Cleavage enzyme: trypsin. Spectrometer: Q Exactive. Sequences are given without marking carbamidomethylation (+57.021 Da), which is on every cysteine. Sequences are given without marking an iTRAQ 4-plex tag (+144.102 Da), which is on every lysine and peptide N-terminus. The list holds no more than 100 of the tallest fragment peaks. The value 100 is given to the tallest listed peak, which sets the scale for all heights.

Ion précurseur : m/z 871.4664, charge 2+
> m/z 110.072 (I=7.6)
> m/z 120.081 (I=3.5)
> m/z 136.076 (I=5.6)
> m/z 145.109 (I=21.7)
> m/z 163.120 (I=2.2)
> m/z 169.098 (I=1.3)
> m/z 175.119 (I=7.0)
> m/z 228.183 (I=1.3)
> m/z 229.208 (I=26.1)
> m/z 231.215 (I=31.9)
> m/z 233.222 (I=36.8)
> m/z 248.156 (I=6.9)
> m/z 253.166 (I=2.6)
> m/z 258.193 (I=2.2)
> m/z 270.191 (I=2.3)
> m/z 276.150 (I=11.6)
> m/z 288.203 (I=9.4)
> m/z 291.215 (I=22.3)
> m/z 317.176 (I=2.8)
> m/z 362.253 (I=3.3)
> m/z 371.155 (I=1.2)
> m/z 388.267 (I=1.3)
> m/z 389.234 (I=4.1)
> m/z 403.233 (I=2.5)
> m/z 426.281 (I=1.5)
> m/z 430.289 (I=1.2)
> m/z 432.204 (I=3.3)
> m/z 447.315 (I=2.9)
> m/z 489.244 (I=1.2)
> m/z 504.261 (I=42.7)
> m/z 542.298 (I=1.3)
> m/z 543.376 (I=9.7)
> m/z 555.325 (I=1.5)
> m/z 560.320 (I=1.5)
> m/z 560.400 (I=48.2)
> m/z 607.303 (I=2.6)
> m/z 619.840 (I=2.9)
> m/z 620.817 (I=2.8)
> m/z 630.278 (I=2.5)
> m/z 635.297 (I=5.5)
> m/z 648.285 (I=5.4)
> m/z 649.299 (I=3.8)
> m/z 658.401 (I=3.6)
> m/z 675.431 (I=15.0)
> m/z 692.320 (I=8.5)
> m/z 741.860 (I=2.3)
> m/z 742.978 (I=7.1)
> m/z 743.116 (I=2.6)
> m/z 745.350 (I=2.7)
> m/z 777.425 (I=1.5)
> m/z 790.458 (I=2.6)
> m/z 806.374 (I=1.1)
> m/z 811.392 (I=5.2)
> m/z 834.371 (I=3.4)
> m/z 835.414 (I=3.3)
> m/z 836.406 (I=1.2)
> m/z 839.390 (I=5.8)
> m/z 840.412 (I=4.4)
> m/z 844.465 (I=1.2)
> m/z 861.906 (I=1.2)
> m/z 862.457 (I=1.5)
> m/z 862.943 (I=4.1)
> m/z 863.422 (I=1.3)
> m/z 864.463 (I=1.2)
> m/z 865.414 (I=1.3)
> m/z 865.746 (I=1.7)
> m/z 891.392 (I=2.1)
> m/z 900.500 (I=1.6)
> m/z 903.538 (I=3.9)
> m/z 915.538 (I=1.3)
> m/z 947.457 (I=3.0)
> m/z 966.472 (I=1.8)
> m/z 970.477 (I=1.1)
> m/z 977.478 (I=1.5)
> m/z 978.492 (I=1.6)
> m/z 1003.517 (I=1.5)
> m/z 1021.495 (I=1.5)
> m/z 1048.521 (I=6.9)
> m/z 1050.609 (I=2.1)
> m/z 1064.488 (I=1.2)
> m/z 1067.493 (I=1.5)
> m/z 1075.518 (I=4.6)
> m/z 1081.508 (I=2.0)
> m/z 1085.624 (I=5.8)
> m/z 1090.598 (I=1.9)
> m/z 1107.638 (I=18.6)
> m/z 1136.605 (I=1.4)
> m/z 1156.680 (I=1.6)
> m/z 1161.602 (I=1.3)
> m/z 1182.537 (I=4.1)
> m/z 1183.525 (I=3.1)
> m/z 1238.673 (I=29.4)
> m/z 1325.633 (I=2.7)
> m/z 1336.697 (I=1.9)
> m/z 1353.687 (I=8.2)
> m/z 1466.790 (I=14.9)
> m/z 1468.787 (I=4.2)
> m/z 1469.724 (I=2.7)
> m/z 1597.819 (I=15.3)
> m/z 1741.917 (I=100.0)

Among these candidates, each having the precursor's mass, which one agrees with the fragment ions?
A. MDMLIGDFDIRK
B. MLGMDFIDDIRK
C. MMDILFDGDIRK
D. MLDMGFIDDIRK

It's D: MLDMGFIDDIRK. b and y ions matched in the spectrum: 10 for A, 15 for B, 10 for C and 20 for D.

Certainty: 99%
Marked peaks:
imm(F): 120.081
whole tag: 145.109
a1: 248.156
int IR: 270.191
b1: 276.150
y1: 291.215
b2: 389.234
y2-NH3: 430.289
y2: 447.315
b3: 504.261
y3-NH3: 543.376
y3: 560.400
a4: 607.303
y9^2+: 619.840
b4: 635.297
y4-NH3: 658.401
y4: 675.431
b5: 692.320
y5: 790.458
a6: 811.392
b6: 839.390
prec-H2O^2+: 862.457
prec-NH3^2+: 862.943
y6: 903.538
y7: 1050.609
b8: 1067.493
y8-NH3: 1090.598
y8: 1107.638
b9: 1182.537
y9: 1238.673
y10: 1353.687
y11: 1466.790
prec: 1741.917